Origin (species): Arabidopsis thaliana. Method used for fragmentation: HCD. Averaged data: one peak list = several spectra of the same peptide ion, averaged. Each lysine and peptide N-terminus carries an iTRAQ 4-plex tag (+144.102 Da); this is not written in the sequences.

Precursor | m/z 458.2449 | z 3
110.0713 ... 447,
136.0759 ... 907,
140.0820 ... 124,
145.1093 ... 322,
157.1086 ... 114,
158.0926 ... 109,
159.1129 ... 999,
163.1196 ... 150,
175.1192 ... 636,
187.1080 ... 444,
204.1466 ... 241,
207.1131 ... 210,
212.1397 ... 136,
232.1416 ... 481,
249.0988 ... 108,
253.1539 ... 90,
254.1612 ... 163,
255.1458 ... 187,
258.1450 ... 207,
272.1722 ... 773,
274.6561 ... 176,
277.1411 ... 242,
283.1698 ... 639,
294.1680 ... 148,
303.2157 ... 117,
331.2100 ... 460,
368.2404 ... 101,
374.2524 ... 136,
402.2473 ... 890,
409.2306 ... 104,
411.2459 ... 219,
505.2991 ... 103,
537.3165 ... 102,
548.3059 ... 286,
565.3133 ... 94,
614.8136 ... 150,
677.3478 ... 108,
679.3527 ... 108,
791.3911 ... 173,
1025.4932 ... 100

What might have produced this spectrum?
SVAYNEHRPR (99%)

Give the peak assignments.
imm Y at 136.0759; b3 at 402.2473; y2 at 272.1722; y4 2+ at 283.1698; y1 at 175.1192; b1 at 232.1416; b2 at 331.2100; imm H at 110.0713; intact tag at 145.1093; y4-NH3 at 548.3059; a1 at 204.1466; y3-NH3 at 411.2459; y2-NH3 at 255.1458; y4-NH3 2+ at 274.6561; y2-H2O at 254.1612; internal-HR at 294.1680; a3 at 374.2524; a2 at 303.2157; y1-H2O at 157.1086; y1-NH3 at 158.0926; b5 at 679.3527; y5-NH3 at 677.3478; a4 at 537.3165; y8-NH3 at 1025.4932; b4 at 565.3133